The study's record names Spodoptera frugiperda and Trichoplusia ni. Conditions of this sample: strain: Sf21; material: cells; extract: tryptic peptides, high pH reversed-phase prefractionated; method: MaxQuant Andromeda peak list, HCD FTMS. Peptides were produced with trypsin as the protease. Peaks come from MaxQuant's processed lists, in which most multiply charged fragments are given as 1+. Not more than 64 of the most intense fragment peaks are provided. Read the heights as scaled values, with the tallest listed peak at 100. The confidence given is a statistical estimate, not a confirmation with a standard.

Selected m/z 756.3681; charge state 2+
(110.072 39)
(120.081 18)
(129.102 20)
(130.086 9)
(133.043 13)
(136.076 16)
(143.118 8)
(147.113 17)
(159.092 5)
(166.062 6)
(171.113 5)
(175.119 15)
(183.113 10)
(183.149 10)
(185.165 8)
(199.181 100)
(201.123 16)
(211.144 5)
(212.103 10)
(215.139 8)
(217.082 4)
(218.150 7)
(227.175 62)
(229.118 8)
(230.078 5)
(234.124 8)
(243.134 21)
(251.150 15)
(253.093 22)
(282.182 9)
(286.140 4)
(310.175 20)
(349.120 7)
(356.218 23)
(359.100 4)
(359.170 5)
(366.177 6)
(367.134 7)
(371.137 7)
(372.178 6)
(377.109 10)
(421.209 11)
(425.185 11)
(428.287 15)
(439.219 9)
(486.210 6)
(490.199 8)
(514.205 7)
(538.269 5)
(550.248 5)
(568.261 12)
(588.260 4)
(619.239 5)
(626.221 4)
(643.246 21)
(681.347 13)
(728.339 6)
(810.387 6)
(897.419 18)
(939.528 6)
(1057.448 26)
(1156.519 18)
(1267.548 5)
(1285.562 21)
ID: LLEVC(+57.02)SELEEYK
P(correct): 99%
Other candidates: none close
PTMs: carbamidomethylation on C5; Molecular formula: C66H106N14O24S; Precursor error: -0.6 ppm; Matched intensity: 59%; Cleavages seen: 10 of 11; Measured neutral mass: 1510.722 Da
Peak labels:
(110.072 39) ?
(120.081 18) ?
(129.102 20) y1-H2O+
(130.086 9) y1-NH3+
(133.043 13) imm C(cam)
(136.076 16) imm Y
(143.118 8) ?
(147.113 17) y1+
(159.092 5) ?
(166.062 6) ?
(171.113 5) ?
(175.119 15) ?
(183.113 10) ?
(183.149 10) ?
(185.165 8) ?
(199.181 100) a2+
(201.123 16) internal-EV-CO
(211.144 5) ?
(212.103 10) ?
(215.139 8) internal-LE-CO
(217.082 4) internal-SE
(218.150 7) ?
(227.175 62) b2+
(229.118 8) internal-EV
(230.078 5) ?
(234.124 8) ?
(243.134 21) internal-LE
(251.150 15) ?
(253.093 22) ?
(282.182 9) ?
(286.140 4) ?
(310.175 20) y2+
(349.120 7) ?
(356.218 23) b3+
(359.100 4) ?
(359.170 5) ?
(366.177 6) ?
(367.134 7) ?
(371.137 7) ?
(372.178 6) internal-ELE
(377.109 10) ?
(421.209 11) y3-H2O+
(425.185 11) ?
(428.287 15) ?
(439.219 9) y3+
(486.210 6) ?
(490.199 8) internal-C(+57.02)SEL
(514.205 7) ?
(538.269 5) ?
(550.248 5) y4-H2O+
(568.261 12) y4+
(588.260 4) ?
(619.239 5) ?
(626.221 4) ?
(643.246 21) ?
(681.347 13) y5+
(728.339 6) ?
(810.387 6) y6+
(897.419 18) y7+
(939.528 6) ?
(1057.448 26) y8+
(1156.519 18) y9+
(1267.548 5) y10-H2O+
(1285.562 21) y10+